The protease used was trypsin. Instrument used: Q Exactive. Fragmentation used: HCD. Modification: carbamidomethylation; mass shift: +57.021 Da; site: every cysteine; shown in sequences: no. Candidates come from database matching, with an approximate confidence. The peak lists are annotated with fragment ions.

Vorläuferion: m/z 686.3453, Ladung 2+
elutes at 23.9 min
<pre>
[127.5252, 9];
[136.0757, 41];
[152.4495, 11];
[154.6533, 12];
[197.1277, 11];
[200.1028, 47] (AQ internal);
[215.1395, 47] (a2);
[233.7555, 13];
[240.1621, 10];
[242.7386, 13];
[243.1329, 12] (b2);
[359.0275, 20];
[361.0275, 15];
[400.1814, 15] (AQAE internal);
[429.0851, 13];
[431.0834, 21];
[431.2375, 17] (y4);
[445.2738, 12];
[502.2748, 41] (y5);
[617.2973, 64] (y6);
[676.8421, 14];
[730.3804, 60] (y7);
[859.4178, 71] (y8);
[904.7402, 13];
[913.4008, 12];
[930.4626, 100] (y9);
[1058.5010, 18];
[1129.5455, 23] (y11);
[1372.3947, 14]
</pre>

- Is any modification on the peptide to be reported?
  Negative.

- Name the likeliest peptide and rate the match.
  ELAQAEIDAAANR [0.99]

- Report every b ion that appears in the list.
  b2.

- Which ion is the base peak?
  That peak, m/z 930.4626, is y9: the last 9 residues (AEIDAAANR), charge 1+.